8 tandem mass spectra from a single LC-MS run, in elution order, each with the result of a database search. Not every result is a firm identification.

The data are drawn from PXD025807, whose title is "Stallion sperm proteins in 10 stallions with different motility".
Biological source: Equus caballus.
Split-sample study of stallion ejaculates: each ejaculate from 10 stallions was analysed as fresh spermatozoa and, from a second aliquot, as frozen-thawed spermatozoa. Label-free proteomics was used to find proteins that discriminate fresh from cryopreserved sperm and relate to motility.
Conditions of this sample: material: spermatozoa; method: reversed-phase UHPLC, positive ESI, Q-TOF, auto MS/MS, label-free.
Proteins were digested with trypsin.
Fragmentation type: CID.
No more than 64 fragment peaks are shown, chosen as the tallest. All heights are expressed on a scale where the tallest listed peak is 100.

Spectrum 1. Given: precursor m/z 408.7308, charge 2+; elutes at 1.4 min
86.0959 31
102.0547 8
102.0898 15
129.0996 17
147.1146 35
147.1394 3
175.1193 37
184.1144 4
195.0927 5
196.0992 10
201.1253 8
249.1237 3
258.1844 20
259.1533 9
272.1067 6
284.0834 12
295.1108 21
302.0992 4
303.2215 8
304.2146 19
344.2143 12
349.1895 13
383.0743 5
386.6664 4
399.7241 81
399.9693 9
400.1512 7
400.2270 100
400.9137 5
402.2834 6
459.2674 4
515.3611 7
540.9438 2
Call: no reliable match
Precursor neutral mass: 815.447 Da

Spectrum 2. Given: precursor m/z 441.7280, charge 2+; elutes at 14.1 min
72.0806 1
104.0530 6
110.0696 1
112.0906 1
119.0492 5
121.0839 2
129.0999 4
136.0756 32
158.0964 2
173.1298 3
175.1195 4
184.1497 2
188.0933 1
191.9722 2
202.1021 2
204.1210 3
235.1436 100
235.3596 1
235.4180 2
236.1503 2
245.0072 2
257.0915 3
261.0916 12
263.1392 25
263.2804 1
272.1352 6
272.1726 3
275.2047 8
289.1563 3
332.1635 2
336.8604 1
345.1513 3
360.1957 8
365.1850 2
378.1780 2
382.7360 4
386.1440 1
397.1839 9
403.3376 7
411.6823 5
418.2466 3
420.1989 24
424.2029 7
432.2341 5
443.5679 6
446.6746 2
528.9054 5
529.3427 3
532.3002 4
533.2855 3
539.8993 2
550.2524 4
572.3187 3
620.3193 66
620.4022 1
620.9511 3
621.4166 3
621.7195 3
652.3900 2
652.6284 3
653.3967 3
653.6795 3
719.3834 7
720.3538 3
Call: YVSIMNR [99%]
Protein match: Spermatosis and centriole associated 1 (SPATC1, A0A9L0TIY4); Taxon: Equus caballus; Precursor neutral mass: 881.441 Da
Peak identities: a(2)+ (235.14); y(5)+ (620.32); imm Y (136.08); b(2)+ (263.14); y(3)+ (420.20); y(6)++ (360.20); y(6)+ (719.38); y(2)-NH3+ (272.14); imm M (104.05); y(1)+ (175.12); y(4)+ (533.29); y(2)+ (289.16); b(3)-H2O+ (332.16); imm V (72.08)

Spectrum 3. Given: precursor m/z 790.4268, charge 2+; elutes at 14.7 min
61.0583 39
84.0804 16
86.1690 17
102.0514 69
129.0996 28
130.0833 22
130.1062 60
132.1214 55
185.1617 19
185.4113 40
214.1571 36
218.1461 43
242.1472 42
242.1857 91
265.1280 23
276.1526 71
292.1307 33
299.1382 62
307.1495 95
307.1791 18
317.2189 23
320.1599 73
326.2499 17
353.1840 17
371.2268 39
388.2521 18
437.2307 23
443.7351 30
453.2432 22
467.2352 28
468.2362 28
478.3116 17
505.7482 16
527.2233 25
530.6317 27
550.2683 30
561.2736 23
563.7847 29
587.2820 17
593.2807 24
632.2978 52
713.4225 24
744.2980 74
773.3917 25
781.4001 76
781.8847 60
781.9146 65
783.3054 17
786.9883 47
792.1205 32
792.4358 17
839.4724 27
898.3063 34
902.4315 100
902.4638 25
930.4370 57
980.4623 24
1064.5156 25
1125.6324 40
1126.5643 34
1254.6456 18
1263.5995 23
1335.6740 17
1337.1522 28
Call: unknown
Precursor neutral mass: 1578.839 Da

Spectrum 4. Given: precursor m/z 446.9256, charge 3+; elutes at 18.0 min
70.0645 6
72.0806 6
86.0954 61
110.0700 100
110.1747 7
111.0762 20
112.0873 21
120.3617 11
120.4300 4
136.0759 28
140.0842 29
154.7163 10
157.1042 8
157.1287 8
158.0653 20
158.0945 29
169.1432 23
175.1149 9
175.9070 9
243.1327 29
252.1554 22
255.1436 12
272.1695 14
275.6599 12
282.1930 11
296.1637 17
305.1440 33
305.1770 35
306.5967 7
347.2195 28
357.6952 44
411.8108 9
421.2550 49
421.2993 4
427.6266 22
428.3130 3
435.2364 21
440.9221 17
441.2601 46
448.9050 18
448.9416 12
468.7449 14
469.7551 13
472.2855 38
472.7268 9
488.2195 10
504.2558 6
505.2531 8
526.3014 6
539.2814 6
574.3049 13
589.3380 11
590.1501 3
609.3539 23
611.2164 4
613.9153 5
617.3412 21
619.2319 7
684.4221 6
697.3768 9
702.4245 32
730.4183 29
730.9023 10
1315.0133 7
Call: FRAELLHSLPR [99%]
Protein match: Actin like 9 (A0A3Q2HAZ2); Taxon: Equus caballus; Precursor neutral mass: 1337.755 Da
Peak identities: imm H (110.07); imm L/I (86.10); y(4)+ (472.29); y(5)++ (305.18); a(6)+ (702.42); b(6)+ (730.42); y(1)-NH3+ (158.09); a(3)+ (347.22); y(5)+ (609.35); imm R-NH3 (112.09); int(HSLP) (435.24); b(5)+ (617.34); precursor-H2O+++ (440.92); y(2)+ (272.17); y(2)-NH3+ (255.14); imm P (70.06); b(4)+ (504.26)

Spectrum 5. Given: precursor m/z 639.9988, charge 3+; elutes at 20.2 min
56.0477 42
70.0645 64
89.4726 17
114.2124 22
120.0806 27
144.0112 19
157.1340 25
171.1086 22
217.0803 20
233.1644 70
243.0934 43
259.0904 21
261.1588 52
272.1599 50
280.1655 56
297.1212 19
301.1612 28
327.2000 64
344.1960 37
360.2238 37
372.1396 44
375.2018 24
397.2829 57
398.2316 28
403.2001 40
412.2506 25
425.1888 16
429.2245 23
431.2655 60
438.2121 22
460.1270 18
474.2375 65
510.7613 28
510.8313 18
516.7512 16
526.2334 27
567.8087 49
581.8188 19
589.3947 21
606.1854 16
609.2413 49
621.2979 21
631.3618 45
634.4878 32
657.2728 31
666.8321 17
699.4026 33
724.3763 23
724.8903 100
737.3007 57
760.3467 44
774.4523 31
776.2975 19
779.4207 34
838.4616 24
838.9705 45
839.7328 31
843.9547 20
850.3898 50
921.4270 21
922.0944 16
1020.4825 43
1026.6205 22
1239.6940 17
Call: [Acetyl]-AEEVWVGTWRPHRPR [90%]
Protein match: Ciliary microtubule associated protein 1A (CIMAP1A, F7E390); Taxon: Equus caballus; Precursor neutral mass: 1916.975 Da
Peak identities: imm P (70.06); y(10)++ (631.36); y(13)++ M+1 (838.97); b(3)+ (372.14); b(2)+ (243.09); y(13)++ (838.46); y(9)++ (581.82)
Likely interfering peptide: LFVALQGC[Carbamidomethyl]MNK, 2+, precursor 640.83. Ions: b(2)+ (261.16); b(4)+ (431.27); y(6)+ (737.30); y(7)+ (850.39); y(8)+ (921.43)

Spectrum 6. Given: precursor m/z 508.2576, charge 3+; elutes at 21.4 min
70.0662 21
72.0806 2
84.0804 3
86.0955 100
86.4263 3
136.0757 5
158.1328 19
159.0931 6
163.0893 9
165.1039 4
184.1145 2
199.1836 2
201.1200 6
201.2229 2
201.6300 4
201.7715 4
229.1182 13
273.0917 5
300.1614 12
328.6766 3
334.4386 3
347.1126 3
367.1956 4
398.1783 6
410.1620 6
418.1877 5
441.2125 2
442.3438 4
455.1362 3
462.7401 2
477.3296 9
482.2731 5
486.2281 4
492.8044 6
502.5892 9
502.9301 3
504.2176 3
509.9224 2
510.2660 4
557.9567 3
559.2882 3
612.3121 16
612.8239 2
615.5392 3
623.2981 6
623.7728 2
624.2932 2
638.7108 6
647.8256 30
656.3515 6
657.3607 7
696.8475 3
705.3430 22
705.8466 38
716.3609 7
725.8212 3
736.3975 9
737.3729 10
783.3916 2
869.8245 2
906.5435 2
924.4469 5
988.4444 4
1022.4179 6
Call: LDALWHMPHFQK [99%]
Protein match: Cilia and flagella associated protein 77 (CFAP77, A0A9L0SXG7); Taxon: Equus caballus; Precursor neutral mass: 1521.751 Da
Peak identities: imm L/I (86.10); y(10)++ (647.83); y(11)++ (705.34); imm P (70.07); y(9)++ (612.31); b(2)+ (229.12); precursor-NH3+++ (502.59); imm W (159.09); y(5)+ (656.35); a(2)+ (201.12); y(7)+ (924.45); imm K-NH3 (84.08); y(5)++ (328.68); y(4)+ (559.29)

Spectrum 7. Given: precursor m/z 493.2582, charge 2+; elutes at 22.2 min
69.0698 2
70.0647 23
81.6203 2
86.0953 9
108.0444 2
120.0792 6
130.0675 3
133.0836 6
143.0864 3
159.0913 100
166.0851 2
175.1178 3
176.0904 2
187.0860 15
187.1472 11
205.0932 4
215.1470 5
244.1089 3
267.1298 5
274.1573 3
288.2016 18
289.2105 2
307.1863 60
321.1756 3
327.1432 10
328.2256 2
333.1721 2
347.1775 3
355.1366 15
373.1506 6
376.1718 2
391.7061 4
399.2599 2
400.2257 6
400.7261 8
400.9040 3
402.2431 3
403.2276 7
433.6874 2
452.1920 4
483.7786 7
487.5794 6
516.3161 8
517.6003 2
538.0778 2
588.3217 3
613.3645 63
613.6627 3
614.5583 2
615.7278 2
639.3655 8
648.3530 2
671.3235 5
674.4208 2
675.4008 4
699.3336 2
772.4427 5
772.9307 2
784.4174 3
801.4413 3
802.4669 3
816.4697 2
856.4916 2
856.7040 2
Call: EGWPLDIR [99%]
Protein match: Aconitate hydratase, mitochondrial (ACO2, A0A9L0RDF4); Taxon: Equus caballus; Precursor neutral mass: 984.502 Da
Peak identities: imm W (159.09); y(5)+ (613.36); y(5)++ (307.19); imm P (70.06); y(2)+ (288.20); b(3)-H2O+ (355.14); imm L/I (86.10); y(4)+ (516.32); y(3)+ (403.23); y(6)++ (400.23); b(3)+ (373.15); y(6)-NH3++ (391.71); b(4)-H2O+ (452.19); y(1)+ (175.12); int(GW) (244.11)

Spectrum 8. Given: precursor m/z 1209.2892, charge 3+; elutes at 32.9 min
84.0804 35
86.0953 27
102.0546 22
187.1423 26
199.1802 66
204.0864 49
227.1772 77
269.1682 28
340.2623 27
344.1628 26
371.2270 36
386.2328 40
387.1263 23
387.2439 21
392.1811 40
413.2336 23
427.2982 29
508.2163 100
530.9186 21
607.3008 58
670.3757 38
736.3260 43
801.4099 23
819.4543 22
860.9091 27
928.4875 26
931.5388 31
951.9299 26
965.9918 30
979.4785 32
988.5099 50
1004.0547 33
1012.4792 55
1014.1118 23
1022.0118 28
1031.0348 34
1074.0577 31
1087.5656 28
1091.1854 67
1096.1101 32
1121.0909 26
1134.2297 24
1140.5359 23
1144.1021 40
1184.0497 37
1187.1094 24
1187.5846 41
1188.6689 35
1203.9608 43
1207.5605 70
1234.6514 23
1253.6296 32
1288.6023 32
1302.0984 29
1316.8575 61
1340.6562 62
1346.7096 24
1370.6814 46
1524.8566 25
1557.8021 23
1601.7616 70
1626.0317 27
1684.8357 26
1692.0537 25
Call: LILSENFLSELHKDSFEGLLSLQYLDLSC[Carbamidomethyl]NK [90%]
Protein match: LRRC37A/B like protein 1 C-terminal domain-containing protein (LOC100063851, A0A9L0T5T2); Taxon: Equus caballus; Precursor neutral mass: 3624.846 Da
Peak identities: y(4)+ (508.22); b(2)+ (227.18); a(2)+ (199.18); y(11)+ (1340.66); y(8)+ (1012.48); y(6)+ (736.33); int(YLD) (392.18); b(6)+ (670.38); int(GLLS) (371.23); imm K-NH3 (84.08); y(10)+ (1253.63); b(4)+ (427.30); b(18)-NH3++ (1022.01); imm L/I (86.10); b(3)+ (340.26); b(16)-H2O++ (928.49); b(13)+ (1524.86); b(21)++ (1187.11); y(9)+ (1140.54); b(22)-H2O++ (1234.65); imm E (102.05)